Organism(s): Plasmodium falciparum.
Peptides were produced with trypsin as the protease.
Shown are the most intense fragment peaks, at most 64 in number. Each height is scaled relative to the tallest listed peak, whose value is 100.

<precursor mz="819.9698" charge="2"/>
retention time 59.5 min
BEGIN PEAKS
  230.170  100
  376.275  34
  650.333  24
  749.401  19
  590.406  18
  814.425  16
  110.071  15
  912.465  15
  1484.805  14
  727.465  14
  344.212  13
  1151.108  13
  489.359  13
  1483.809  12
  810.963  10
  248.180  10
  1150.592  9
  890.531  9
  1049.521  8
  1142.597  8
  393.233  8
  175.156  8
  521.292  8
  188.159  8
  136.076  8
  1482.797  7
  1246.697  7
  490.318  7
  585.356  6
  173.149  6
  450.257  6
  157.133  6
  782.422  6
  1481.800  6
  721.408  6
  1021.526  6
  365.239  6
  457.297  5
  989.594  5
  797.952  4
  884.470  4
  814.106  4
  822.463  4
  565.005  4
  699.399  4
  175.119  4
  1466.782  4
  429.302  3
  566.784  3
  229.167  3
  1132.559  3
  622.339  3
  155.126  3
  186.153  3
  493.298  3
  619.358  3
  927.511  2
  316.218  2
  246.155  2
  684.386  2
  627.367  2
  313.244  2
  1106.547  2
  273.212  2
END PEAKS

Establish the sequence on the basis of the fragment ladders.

Neutral mass 1637.925 Da (precursor m/z 819.9698, 2+).

The y-ion series, read from the C-terminus, with a start of 19.018 (water plus a proton):
y1 376.275: +357.257 = K(+229.16)
y2 489.359: +113.084 = L/I
y3 590.406: +101.047 = T
y4 727.465: +137.059 = H
y5 890.531: +163.066 = Y
y6 989.594: +99.063 = V
y? 1246.697: +257.103 = possibly A + W, or E + Q
Remainder from the last y ion to MH+: 392.24 = Y with the terminal +229.16

The b ladder begins at 1.007 (a proton) and is read from the N-terminus:
b1 393.233: +392.226 = Y with the terminal +229.16
b2 450.257: +57.024 = G
b3 521.292: +71.035 = A
b4 650.333: +129.041 = E
b5 749.401: +99.068 = V
b6 912.465: +163.064 = Y
b7 1049.521: +137.056 = H
From the end of the b ladder to the whole peptide (MH+, less water): 571.40 = a gap of unknown composition

The spectrum is assigned to (tmt)-YGAEVYHTLK(tmt), calculated mass 1637.918 Da. The masses do not tell L from I, so that choice is not read from the ladders.

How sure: 99%
Ions assigned: 376.275 [y1+ +K(tmt)], 489.359 [y2+ +L], 590.406 [y3+ +T], 727.465 [y4+ +H], 890.531 [y5+ +Y], 989.594 [y6+ +V], 1246.697 [y9+ +GAE], 393.233 [b1+ +(tmt)-Y], 450.257 [b2+ +G], 521.292 [b3+ +A], 650.333 [b4+ +E], 749.401 [b5+ +V], 912.465 [b6+ +Y], 1049.521 [b7+ +H], 1132.559 [b8-H2O+], 566.784 [b8-H2O++], 365.239 [a1+], 493.298 [a3+], 622.339 [a4+], 721.408 [a5+], 884.470 [a6+], 1021.526 [a7+], 810.963 [precursor-H2O++], 110.071 [imm. H], 136.076 [imm. Y], 230.170 [intact tag]